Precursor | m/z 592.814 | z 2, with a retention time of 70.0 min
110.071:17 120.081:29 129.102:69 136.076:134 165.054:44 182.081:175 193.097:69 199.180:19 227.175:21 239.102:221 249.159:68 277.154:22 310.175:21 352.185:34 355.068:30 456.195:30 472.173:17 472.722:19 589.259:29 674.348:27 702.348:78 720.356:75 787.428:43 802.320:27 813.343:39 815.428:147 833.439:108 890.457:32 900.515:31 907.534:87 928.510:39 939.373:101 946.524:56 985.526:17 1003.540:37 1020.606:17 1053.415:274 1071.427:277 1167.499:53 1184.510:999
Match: ESDKFILLGY
Reliability: very likely, 90%
Chemical formula: C56H85N11O17; Matched intensity: 32%; Cleavages seen: 4 of 9; From protein: DnaJ homolog subfamily C member 16 (DNAJC16, Q9Y2G8); Organism: Homo sapiens; Precursor neutral mass: 1183.613 Da; Stretches of unproven order: E1-I6
Peak labels: 182.08 [y1], 239.10 [y2], 352.19 [y3], 720.36 [b6], 833.44 [b7], 946.52 [b8], 1003.54 [b9], 589.26 [b5-H2O], 702.35 [b6-H2O], 815.43 [b7-H2O], 928.51 [b8-H2O], 985.53 [b9-H2O], 120.08 [immonium F], 136.08 [immonium Y]

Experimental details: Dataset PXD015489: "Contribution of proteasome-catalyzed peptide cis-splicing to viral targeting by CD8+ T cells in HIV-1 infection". Organism: Homo sapiens. Peptides analyzed as is, no protease digest. The mass spectrometer was Orbitrap Fusion Lumos.